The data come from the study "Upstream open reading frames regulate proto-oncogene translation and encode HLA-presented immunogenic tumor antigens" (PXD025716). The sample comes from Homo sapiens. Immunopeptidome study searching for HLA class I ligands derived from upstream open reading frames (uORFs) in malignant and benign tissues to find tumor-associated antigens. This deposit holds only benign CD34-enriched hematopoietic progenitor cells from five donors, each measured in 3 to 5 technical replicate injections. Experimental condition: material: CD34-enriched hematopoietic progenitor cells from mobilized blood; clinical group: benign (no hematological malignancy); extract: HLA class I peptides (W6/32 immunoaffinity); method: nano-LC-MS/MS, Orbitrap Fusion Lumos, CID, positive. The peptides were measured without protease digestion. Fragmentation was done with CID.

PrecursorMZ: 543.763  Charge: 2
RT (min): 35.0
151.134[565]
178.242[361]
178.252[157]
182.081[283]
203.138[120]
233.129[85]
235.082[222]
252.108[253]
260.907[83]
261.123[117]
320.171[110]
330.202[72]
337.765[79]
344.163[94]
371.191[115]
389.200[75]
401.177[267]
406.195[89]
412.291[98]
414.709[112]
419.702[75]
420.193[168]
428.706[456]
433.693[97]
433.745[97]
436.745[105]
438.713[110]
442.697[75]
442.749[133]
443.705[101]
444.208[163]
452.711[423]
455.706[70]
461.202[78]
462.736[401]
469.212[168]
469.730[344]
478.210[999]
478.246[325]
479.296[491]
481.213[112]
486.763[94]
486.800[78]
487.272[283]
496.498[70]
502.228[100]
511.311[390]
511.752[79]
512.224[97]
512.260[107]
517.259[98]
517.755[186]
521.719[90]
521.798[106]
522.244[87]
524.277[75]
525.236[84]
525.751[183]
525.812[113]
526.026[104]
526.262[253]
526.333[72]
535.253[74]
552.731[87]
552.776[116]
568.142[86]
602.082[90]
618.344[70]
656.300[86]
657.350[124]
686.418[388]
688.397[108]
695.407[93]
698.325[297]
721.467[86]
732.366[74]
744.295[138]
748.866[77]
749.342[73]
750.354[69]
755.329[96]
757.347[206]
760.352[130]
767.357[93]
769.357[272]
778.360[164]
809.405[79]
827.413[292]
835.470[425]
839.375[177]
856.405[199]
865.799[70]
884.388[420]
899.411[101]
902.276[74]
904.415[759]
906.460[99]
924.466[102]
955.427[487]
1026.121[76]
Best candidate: YRYSQADAL, confident
Modified residues: none; Formula: C48H71N13O16; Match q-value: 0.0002; Order not shown by the fragments: Y1-R2, Y3-S4
Fragment annotation: 203.138 [y2], 389.200 [y4], 517.259 [y5], 767.357 [y7], 320.171 [b2], 698.325 [b5], 769.357 [b6], 884.388 [b7], 442.697 [b7++], 955.427 [b8], 478.210 [b8++], 371.191 [y4-H2O], 749.342 [y7-H2O], 433.693 [b7-H2O++], 469.212 [b8-H2O++], 535.253 [prec-NH3++]
Looks chimeric with: YPSETTVKY, 2+, precursor 544.27. Ions: 182.081 [y1], 261.123 [b2], 778.360 [b7], 827.413 [y7], 906.460 [b8], 924.466 [y8]